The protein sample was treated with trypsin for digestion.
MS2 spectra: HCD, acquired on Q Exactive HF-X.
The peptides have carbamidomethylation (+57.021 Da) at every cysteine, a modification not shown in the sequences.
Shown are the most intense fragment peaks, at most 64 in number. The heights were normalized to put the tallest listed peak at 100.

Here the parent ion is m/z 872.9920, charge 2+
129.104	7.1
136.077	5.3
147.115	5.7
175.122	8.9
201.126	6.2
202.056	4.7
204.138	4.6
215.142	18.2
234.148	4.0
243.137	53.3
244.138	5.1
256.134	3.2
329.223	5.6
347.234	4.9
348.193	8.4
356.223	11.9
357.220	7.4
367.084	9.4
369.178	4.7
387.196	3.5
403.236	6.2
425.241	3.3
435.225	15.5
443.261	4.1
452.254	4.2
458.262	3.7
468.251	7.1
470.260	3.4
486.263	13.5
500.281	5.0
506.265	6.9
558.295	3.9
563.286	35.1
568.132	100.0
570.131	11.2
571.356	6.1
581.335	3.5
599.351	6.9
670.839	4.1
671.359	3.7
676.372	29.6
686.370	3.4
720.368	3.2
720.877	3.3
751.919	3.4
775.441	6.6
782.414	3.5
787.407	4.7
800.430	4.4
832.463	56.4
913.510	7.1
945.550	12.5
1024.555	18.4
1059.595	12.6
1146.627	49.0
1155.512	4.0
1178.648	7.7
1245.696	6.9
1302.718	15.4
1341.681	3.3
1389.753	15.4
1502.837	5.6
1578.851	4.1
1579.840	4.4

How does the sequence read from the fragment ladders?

The precursor's neutral mass is 1743.969 Da, given m/z 872.9920 and charge 2+.

y ions, from the C-terminus, starting at water plus a proton (19.018):
y1 147.115: +128.097 = K
y2 204.138: +57.023 = G
y4 348.193: +144.055 = a gap, perhaps G + S
y5 435.225: +87.032 = S
y6 506.265: +71.040 = A
y7 563.286: +57.021 = G
y8 676.372: +113.086 = L/I
y9 775.441: +99.069 = V
y10 832.463: +57.022 = G
y11 945.550: +113.087 = L/I
y12 1059.595: +114.045 = N
y13 1146.627: +87.032 = S
y14 1245.696: +99.069 = V
y15 1302.718: +57.022 = G
y16 1389.753: +87.035 = S
y17 1502.837: +113.084 = L/I
The gap from the last y ion to the whole peptide (MH+) is 242.14, which corresponds to a gap, perhaps E + L/I, or K + N

We read the b series from the N-terminus, starting from a proton (1.007):
b2 243.137: +242.130 = a gap, perhaps E + L/I, or K + N
b3 356.223: +113.086 = L/I
b4 443.261: +87.038 = S
b5 500.281: +57.020 = G
b6 599.351: +99.070 = V
b8 800.430: +201.079 = a gap, perhaps N + S
b9 913.510: +113.080 = L/I

The steps fix <242.130>LSGVSNLGVLGAS<144.055>GK, where a mass stands for residues that they leave open. Any L could be I.

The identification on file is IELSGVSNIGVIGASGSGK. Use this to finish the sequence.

242.130: IE, 242.127 by calculation
144.055: GS, 144.053 by calculation
Its calculated mass is 1743.937 Da, and the precursor gives 1743.969.

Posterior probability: 99%
Peak annotations: [(147.115, "y1 +K"), (204.138, "y2 +G"), (348.193, "y4 +GS"), (435.225, "y5 +S"), (506.265, "y6 +A"), (563.286, "y7 +G"), (676.372, "y8 +I"), (775.441, "y9 +V"), (832.463, "y10 +G"), (945.550, "y11 +I"), (1059.595, "y12 +N"), (1146.627, "y13 +S"), (1245.696, "y14 +V"), (1302.718, "y15 +G"), (1389.753, "y16 +S"), (1502.837, "y17 +L"), (751.919, "y17(2+)"), (243.137, "b2 +IE"), (356.223, "b3 +L"), (443.261, "b4 +S"), (500.281, "b5 +G"), (599.351, "b6 +V"), (800.430, "b8 +SN"), (913.510, "b9 +I"), (129.104, "y1-H2O"), (425.241, "b4-H2O"), (581.335, "b6-H2O"), (782.414, "b8-H2O"), (215.142, "a2"), (571.356, "a6"), (201.126, "int LS"), (357.220, "int LSGV"), (387.196, "int ELSG")]